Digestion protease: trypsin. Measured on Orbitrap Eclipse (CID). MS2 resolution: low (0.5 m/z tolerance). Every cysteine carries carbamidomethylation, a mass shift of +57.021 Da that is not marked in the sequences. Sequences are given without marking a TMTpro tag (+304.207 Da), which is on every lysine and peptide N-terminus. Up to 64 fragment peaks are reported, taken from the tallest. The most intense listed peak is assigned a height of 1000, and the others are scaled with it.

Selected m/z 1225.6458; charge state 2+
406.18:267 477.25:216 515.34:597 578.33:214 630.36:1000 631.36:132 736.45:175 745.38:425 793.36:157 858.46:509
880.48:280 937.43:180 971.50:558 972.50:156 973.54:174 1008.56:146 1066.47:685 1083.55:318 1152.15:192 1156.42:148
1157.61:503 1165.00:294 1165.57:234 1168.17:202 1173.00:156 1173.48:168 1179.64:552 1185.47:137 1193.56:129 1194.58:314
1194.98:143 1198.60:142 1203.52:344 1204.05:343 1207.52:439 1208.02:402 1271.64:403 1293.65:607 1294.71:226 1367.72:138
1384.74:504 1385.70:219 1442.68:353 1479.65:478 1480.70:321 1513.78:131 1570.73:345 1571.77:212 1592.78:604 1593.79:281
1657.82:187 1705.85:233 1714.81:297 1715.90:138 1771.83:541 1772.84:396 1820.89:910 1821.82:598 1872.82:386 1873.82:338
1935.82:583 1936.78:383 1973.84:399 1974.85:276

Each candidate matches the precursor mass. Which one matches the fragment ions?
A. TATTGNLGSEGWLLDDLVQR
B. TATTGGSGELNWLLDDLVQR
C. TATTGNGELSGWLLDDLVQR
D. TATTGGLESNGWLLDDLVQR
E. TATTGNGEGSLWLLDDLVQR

Result: B, TATTGGSGELNWLLDDLVQR. Looking at matched b and y ions, we get 21 for A, 30 for B, 21 for C, 23 for D and 21 for E.

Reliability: 99%
Assigned peaks: 515.34 y4, 630.36 y5, 745.38 y6, 858.46 y7, 971.50 y8, 1157.61 y9, 1271.64 y10, 1384.74 y11, 1513.78 y12, 1570.73 y13, 1657.82 y14, 1714.81 y15, 1771.83 y16, 1872.82 y17, 1973.84 y18, 406.18 b1, 477.25 b2, 578.33 b3, 736.45 b5, 793.36 b6, 880.48 b7, 937.43 b8, 1066.47 b9, 1179.64 b10, 1293.65 b11, 1479.65 b12, 1592.78 b13, 1705.85 b14, 1820.89 b15, 1935.82 b16, 1367.72 y11-NH3, 631.36 y5 isotope, 972.50 y8 isotope, 1294.71 b11 isotope, 1385.70 y11 isotope, 1480.70 b12 isotope, 1571.77 y13 isotope, 1593.79 b13 isotope, 1715.90 y15 isotope, 1772.84 y16 isotope, 1821.82 b15 isotope, 1873.82 y17 isotope, 1936.78 b16 isotope, 1974.85 y18 isotope